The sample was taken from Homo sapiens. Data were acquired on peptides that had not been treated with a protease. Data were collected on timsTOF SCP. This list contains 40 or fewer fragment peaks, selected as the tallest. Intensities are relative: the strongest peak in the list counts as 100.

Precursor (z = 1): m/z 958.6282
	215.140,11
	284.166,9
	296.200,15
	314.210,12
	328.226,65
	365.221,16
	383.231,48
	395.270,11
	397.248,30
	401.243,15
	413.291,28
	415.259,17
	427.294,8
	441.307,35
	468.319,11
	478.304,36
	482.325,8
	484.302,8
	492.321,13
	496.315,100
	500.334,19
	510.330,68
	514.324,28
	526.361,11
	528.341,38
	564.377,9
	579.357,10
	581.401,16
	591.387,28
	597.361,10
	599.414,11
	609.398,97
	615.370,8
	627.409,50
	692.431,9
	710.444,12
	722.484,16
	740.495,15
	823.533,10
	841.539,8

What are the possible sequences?
  TLILSVLTV: 0.95
  TILLSVISL: 0.05

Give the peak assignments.
  609.398 b6-H2O
  510.330 b5-H2O
  328.226 b3
  627.409 b6
  528.341 b5
  441.307 b4
  722.484 b7-H2O
  740.495 b7
  401.243 internal SVLT
  314.210 y3-H2O
  599.414 a6
  215.140 b2
  823.533 b8-H2O
  427.294 internal LILS
  841.539 b8